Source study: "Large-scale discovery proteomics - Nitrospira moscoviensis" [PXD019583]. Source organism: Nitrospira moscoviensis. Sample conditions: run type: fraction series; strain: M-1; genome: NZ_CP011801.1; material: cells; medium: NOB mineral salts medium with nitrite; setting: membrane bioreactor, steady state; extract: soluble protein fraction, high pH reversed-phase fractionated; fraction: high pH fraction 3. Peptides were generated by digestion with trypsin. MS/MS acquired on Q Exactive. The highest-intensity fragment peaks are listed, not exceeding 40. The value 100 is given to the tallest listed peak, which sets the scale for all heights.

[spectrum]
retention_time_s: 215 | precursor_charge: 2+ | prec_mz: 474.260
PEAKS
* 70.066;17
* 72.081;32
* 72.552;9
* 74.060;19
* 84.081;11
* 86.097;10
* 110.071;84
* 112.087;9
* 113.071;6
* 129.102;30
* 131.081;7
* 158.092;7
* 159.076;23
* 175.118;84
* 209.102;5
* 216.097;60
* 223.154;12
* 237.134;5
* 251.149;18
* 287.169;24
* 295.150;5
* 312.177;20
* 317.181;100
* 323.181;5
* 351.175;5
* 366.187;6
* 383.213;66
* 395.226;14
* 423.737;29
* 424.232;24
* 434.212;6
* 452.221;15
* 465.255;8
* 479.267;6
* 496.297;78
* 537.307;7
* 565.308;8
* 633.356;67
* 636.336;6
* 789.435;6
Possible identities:
  TGGVHLAHR (confident, 99%)
Formula: C40H66N16O11 | Protein's organism: Nitrospira moscoviensis | Precursor neutral mass: 946.505 Da | Residues whose order the peaks leave open: none
Peak labels: 72.081 [Imm-V], 74.060 [a1], 86.097 [Imm-L/I], 110.071 [Imm-H], 112.087 [Imm-R-NH3], 131.081 [a2], 158.092 [y1-NH3], 159.076 [b2], 175.118 [y1], 209.102 [internal AH], 216.097 [b3], 223.154 [internal HL-CO], 237.134 [internal VH], 251.149 [internal HL], 295.150 [y2-NH3], 312.177 [y2], 317.181 [y5^2], 351.175 [internal GGVH], 366.187 [y3-NH3], 383.213 [y3], 395.226 [y7^2], 423.737 [y8^2], 434.212 [b5-H2O], 452.221 [b5], 465.255 [parent-H2O^2], 479.267 [y4-NH3], 496.297 [y4], 565.308 [b6], 633.356 [y5]